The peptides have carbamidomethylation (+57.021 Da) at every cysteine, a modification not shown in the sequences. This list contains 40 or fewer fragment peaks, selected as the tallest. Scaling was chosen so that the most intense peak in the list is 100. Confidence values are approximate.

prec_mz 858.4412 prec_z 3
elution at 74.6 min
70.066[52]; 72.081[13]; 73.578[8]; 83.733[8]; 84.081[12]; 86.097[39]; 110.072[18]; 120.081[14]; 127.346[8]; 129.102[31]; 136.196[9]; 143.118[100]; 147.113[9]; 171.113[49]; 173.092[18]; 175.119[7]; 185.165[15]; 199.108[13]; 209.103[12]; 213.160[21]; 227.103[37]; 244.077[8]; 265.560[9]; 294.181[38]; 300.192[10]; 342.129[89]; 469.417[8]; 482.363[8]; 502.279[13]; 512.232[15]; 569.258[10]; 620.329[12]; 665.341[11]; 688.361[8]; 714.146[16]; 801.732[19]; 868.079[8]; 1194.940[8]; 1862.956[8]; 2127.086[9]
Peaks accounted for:
* 147.113 = y_1
* 294.181 = y_2
* 502.279 = y_4
* 665.341 = y_5
* 620.329 = y_10++
* 801.732 = y_21+++
* 171.113 = b_2
* 512.232 = b_5
* 569.258 = b_6
* 129.102 = y_1-H2O
* 143.118 = a_2
* 199.108 = internal-PT
* 209.103 = internal-AH
* 227.103 = internal-PE
* 342.129 = internal-PED
* 70.066 = Imm-P
* 72.081 = Imm-V
* 84.081 = Imm-K-NH3
* 86.097 = Imm-L/I
* 110.072 = Imm-H
* 120.081 = Imm-F
Sequences that fit: {"GLPEDGPVKPTQDDKLAFYAHFK": "90%"}
Modifications: none | Calculated mass: 2572.2962 Da | Explained intensity: 76% | Bond coverage: 8 of 22 | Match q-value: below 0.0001 | Protein: Long-chain fatty acid transporter (CNAG_06140, J9VY76) | Position in protein: 17-39 | Measured neutral mass: 2572.302 Da | Residues the ladder does not order: G1-L2, P3-D5, P7-D13, D14-F18, A20-H21

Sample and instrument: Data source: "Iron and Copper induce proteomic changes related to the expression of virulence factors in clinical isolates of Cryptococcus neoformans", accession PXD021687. Organism: Cryptococcus neoformans VNI. Experimental condition: strain: clinical isolate 2807 (VNI); material: cytoplasmic protein extract of yeast cells; medium: minimal medium. Cleaved with trypsin. Acquisition was done on Q Exactive HF.